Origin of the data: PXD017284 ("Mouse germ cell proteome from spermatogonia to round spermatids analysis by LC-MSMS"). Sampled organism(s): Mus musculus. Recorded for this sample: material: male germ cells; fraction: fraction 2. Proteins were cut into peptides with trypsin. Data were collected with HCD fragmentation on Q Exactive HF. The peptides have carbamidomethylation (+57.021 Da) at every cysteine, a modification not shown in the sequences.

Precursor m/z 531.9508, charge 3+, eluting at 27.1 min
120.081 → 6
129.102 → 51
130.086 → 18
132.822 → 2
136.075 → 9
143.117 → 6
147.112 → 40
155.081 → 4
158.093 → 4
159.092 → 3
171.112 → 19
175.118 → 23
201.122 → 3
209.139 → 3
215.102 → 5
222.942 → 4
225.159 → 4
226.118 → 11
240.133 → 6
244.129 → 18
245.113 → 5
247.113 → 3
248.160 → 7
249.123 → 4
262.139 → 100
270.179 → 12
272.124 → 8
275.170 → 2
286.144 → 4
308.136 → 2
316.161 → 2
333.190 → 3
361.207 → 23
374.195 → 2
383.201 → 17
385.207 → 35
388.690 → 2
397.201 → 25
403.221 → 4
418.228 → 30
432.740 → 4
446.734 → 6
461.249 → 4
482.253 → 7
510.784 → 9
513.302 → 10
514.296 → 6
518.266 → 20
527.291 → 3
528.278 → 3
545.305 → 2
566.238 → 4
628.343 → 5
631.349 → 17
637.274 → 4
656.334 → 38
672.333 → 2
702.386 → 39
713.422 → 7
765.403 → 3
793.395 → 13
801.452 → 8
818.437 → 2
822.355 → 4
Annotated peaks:
mz,ion
175.12,y1 +R
333.19,y3 +GT
461.25,y5 +GA
518.27,y6 +G
631.35,y7 +L
702.39,y8 +A
801.45,y9 +V
528.28,b4
656.33,b5 +Q
793.40,b6 +H
397.20,b6^2+
446.73,b7^2+ +V
482.25,b8^2+ +A
158.09,y1-NH3
316.16,y3-NH3
388.69,b6-NH3^2+
628.34,a5
765.40,a6
527.29,int RELQ
Likeliest peptide: ERELQHVALGGAGTR
Confidence: 0.99
Modifications: none
Backbone bonds with an ion: 9 of 14